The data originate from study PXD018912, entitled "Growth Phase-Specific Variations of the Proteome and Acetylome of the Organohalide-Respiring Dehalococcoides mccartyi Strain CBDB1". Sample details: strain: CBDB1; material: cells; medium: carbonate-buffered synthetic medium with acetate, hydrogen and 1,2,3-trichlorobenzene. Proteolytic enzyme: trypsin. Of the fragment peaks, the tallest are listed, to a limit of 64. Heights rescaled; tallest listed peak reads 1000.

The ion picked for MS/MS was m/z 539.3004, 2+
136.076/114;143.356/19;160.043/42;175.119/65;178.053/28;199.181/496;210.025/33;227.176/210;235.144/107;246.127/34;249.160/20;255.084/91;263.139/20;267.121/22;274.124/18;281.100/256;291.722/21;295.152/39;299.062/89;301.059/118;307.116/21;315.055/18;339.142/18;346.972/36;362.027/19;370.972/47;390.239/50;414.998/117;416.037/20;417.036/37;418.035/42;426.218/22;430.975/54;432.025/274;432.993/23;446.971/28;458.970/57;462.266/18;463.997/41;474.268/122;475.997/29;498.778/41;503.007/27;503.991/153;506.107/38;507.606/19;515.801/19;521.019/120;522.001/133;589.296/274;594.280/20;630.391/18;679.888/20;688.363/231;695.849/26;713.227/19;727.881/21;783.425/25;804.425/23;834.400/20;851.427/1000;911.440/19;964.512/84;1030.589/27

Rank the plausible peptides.
* IIYVDAIDR - 0.99

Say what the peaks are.
136.08 [Imm-Y] | 175.12 [y1] | 199.18 [a2] | 227.18 [b2] | 235.14 [internal-YV-CO] | 263.14 [internal-YV] | 295.15 [y5(2+)] | 390.24 [b3] | 426.22 [y7(2+)] | 474.27 [y4] | 589.30 [y5] | 688.36 [y6] | 834.40 [y7-NH3] | 851.43 [y7] | 964.51 [y8]